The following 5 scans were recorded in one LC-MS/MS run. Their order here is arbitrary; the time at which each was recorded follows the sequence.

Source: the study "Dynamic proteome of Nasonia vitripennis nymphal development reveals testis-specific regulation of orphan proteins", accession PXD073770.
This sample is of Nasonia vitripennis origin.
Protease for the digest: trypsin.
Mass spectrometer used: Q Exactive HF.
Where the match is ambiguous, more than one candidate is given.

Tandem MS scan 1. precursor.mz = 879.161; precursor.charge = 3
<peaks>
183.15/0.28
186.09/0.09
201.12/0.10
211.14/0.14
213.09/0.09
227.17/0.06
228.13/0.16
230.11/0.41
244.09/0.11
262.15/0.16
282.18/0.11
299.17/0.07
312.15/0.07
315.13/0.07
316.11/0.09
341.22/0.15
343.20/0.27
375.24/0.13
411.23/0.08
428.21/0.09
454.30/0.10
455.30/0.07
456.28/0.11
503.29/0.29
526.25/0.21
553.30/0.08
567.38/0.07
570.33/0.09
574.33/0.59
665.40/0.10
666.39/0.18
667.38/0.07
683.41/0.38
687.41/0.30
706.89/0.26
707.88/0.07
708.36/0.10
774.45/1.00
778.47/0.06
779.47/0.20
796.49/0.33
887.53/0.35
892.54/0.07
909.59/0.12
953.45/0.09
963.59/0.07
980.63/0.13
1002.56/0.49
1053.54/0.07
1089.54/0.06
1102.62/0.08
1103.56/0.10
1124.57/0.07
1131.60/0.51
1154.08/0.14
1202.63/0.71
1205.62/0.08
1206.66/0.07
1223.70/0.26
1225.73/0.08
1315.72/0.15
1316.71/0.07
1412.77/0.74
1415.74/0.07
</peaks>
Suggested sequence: TQILNLILANEPIAEDISIAQLSR 0.99
Identified fragments: 262.15 -> y2, 375.24 -> y3, 503.29 -> y4, 574.33 -> y5, 687.41 -> y6, 774.45 -> y7, 887.53 -> y8, 1002.56 -> y9, 1131.60 -> y10, 1202.63 -> y11, 1315.72 -> y12, 1412.77 -> y13, 706.89 -> y13 2+, 230.11 -> b2, 343.20 -> b3, 456.28 -> b4, 570.33 -> b5, 683.41 -> b6, 796.49 -> b7, 909.59 -> b8, 1223.70 -> b11, 213.09 -> b2-NH3, 553.30 -> b5-NH3, 665.40 -> b6-H2O, 666.39 -> b6-NH3, 779.47 -> b7-NH3, 892.54 -> b8-NH3, 963.59 -> b9-NH3, 183.15 -> internal PI-CO, 186.09 -> internal AN, 201.12 -> internal IS, 211.14 -> internal PI, 227.17 -> internal IL, 228.13 -> internal LN, 244.09 -> internal NE, 282.18 -> internal PIA, 299.17 -> internal LAN, 315.13 -> internal ANE, 316.11 -> internal AED, 341.22 -> internal ILN, 428.21 -> internal LANE, 454.30 -> internal ILNL, 526.25 -> internal PIAED
Eluted at 90.2 min

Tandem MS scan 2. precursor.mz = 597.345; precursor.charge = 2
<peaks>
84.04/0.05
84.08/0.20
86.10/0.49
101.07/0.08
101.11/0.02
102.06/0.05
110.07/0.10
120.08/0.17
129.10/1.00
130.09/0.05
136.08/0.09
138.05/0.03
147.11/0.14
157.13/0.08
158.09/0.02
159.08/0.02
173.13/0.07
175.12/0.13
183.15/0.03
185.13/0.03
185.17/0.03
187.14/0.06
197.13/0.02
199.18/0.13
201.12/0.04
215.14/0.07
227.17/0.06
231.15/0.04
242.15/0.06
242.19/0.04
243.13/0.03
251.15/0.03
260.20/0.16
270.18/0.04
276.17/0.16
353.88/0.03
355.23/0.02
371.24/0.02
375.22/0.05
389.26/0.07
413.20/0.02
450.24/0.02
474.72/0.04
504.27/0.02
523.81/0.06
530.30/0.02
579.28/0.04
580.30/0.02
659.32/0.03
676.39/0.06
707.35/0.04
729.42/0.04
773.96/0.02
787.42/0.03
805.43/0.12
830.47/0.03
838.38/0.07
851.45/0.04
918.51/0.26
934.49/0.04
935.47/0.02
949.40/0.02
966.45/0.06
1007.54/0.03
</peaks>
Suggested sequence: FKIESTIDLK 0.99
Identified fragments: 147.11 -> y1, 260.20 -> y2, 375.22 -> y3, 676.39 -> y6, 805.43 -> y7, 918.51 -> y8, 523.81 -> y9 2+, 276.17 -> b2, 389.26 -> b3, 934.49 -> b8, 129.10 -> y1-H2O, 130.09 -> y1-NH3, 242.19 -> y2-H2O, 787.42 -> y7-H2O, 371.24 -> b3-H2O, 84.04 -> imm(E-H2O), 84.08 -> imm(K-NH3), 86.10 -> imm(L/I), 101.11 -> imm(K), 102.06 -> imm(E), 120.08 -> imm(F)
Likely interfering peptide: LLQMQEQFR, charge 2, m/z 596.81; its peaks: 175.12 -> y1, 227.17 -> b2, 355.23 -> b3, 450.24 -> y3, 579.28 -> y4, 707.35 -> y5, 966.45 -> y7
Eluted at 51.6 min

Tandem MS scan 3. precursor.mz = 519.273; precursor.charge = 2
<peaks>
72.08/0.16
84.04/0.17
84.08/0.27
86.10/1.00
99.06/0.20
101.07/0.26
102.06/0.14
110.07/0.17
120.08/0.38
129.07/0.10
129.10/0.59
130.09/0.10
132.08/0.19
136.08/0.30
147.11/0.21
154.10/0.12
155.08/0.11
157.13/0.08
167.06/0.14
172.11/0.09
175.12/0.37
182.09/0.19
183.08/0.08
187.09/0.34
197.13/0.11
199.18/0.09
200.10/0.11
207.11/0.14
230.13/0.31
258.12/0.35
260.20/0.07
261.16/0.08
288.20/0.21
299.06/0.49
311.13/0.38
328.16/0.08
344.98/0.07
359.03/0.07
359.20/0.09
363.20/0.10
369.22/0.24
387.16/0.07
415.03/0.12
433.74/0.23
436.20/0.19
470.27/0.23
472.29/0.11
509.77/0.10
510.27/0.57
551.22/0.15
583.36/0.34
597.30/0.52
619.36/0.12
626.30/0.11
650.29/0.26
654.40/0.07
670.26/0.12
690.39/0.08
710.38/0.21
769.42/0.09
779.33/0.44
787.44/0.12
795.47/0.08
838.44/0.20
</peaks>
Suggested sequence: QAQISFSTR 0.99
Identified fragments: 175.12 -> y1, 363.20 -> y3, 510.27 -> y4, 597.30 -> y5, 710.38 -> y6, 838.44 -> y7, 200.10 -> b2, 328.16 -> b3, 182.09 -> b2-H2O, 183.08 -> b2-NH3, 311.13 -> b3-NH3, 101.07 -> a1, 172.11 -> a2, 84.04 -> imm(Q-NH3), 86.10 -> imm(L/I), 120.08 -> imm(F)
Eluted at 35.3 min

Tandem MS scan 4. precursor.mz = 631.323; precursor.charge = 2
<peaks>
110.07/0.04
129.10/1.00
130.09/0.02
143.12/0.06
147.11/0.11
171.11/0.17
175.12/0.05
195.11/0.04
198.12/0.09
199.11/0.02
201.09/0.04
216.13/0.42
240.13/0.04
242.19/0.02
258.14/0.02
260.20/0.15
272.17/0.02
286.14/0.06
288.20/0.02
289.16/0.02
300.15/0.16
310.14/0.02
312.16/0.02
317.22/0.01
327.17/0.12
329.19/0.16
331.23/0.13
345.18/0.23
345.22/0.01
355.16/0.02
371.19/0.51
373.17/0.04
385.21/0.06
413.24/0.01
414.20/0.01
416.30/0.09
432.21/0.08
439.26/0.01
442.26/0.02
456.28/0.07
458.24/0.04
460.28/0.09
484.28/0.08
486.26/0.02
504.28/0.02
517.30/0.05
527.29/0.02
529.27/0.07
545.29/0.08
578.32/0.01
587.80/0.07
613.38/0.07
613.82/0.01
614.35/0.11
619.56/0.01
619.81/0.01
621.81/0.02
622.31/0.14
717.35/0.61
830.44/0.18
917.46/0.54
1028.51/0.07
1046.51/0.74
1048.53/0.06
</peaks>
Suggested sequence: SKESISTAEGPR 0.99
Identified fragments: 175.12 -> y1, 272.17 -> y2, 329.19 -> y3, 458.24 -> y4, 529.27 -> y5, 717.35 -> y7, 830.44 -> y8, 917.46 -> y9, 1046.51 -> y10, 587.80 -> y11 2+, 216.13 -> b2, 345.18 -> b3, 432.21 -> b4, 545.29 -> b5, 312.16 -> y3-NH3, 1028.51 -> y10-H2O, 198.12 -> b2-H2O, 199.11 -> b2-NH3, 327.17 -> b3-H2O, 414.20 -> b4-H2O, 527.29 -> b5-H2O, 622.31 -> precursor-H2O 2+, 201.09 -> internal AE, 240.13 -> internal KE-H2O, 258.14 -> internal KE, 355.16 -> internal AEGP
Eluted at 15.0 min

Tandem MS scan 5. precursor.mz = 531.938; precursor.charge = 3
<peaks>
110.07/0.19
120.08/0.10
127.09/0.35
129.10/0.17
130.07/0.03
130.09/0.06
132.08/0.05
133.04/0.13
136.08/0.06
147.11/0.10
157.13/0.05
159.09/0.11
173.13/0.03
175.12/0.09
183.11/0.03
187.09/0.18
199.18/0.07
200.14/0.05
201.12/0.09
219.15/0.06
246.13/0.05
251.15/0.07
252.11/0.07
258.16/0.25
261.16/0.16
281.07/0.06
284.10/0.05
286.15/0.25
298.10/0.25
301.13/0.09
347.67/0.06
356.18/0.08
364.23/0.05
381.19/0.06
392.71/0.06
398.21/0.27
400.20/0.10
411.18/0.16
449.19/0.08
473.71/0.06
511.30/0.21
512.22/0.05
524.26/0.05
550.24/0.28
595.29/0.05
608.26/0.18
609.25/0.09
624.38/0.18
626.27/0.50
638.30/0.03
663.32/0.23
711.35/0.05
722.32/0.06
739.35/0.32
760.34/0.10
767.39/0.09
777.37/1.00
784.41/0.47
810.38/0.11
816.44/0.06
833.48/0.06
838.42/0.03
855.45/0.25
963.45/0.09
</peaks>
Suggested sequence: C[+57.0215]HITNIAC[+57.0215]LLHNK 0.99
Identified fragments: 147.11 -> y1, 261.16 -> y2, 398.21 -> y3, 511.30 -> y4, 624.38 -> y5, 784.41 -> y6, 392.71 -> y6 2+, 855.45 -> y7, 298.10 -> b2, 411.18 -> b3, 512.22 -> b4, 626.27 -> b5, 739.35 -> b6, 810.38 -> b7, 129.10 -> y1-H2O, 130.09 -> y1-NH3, 381.19 -> y3-NH3, 767.39 -> y6-NH3, 838.42 -> y7-NH3, 608.26 -> b5-H2O, 722.32 -> b6-NH3, 133.04 -> a1, 711.35 -> a6, 251.15 -> internal HI, 252.11 -> internal HN, 364.23 -> internal LLH, 524.26 -> internal C[+57.0215]LLH, 110.07 -> imm(H)
Likely interfering peptide: VWNLTNC[+57.0215]R, charge 2, m/z 531.76; its peaks: 175.12 -> y1, 286.15 -> b2, 400.20 -> b3, 449.19 -> y3, 550.24 -> y4, 663.32 -> y5, 777.37 -> y6, 963.45 -> y7
Eluted at 44.4 min